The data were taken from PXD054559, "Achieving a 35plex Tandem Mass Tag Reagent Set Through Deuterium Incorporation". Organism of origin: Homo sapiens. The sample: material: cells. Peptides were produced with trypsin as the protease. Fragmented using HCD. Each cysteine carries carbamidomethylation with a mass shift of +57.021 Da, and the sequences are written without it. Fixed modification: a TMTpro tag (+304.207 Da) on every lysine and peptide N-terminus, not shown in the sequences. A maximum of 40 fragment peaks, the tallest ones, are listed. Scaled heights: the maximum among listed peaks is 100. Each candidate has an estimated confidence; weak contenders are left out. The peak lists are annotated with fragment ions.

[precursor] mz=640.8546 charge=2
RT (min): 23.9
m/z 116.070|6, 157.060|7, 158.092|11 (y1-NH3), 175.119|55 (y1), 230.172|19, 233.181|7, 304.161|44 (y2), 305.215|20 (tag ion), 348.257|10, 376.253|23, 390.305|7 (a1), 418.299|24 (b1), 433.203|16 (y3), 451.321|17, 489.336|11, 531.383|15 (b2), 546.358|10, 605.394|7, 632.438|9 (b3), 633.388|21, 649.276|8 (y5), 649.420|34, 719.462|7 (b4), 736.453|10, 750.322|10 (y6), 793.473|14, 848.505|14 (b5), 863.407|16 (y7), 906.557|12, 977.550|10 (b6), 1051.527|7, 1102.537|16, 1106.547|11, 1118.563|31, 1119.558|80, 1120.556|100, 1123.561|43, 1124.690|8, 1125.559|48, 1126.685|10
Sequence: LITSEEER (firm)
Elemental formula: C48[13C]7H94N12[15N]2O20
Precursor mass error: +0.2 ppm
Matched intensity: 32%
Cleavages seen: 7 of 7
From protein: TP53-binding protein 1 (TP53BP1, Q12888)
Residues: 1670-1677
Organism: Homo sapiens
Observed mass: 1279.695 Da
Order not fixed by the main ion series: none